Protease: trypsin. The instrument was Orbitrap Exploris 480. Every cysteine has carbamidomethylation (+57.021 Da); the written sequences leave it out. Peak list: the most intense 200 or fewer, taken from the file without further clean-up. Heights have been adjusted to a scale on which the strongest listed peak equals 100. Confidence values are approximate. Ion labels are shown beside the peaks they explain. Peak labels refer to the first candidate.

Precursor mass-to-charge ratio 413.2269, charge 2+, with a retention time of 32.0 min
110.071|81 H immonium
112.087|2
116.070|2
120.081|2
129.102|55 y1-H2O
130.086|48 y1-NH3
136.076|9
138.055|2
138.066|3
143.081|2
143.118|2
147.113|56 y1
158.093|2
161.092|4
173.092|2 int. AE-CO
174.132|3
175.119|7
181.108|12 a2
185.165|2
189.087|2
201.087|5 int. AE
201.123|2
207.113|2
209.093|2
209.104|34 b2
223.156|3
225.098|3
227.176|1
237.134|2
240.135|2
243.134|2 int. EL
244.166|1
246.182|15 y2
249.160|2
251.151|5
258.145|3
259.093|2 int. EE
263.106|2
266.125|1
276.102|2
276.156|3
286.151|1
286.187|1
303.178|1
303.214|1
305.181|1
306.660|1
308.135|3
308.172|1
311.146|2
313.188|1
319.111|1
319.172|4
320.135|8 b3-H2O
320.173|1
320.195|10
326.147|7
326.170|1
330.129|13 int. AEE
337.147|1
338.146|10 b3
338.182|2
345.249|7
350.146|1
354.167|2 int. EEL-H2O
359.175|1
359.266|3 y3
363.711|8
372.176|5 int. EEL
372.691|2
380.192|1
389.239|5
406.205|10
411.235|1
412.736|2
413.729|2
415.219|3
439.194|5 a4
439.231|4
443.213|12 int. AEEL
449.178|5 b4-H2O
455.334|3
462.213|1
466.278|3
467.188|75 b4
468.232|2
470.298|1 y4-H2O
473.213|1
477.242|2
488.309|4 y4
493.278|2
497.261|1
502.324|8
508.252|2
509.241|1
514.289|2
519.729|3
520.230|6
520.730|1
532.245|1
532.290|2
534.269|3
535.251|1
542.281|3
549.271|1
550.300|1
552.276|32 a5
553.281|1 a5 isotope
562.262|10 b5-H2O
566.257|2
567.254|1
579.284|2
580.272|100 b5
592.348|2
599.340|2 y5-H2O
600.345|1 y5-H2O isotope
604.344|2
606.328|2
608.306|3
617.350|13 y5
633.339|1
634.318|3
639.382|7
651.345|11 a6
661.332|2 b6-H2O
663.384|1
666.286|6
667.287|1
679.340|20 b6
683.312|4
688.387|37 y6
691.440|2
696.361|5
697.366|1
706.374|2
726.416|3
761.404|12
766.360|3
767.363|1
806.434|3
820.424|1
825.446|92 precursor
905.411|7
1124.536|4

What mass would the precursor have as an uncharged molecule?
The neutral mass is 824.439 Da, from (m/z − 1.00728) × 2.

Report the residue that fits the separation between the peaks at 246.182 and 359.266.
Peak-to-peak difference 113.084; matches leucine or isoleucine (L/I), residue mass 113.084.

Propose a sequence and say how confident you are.
HAEELVK (99%)

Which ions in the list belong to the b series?
b2, b3, b4, b5 and b6.

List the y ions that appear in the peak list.
y1, y2, y3, y4, y5 and y6.

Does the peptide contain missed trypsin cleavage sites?
No site was missed.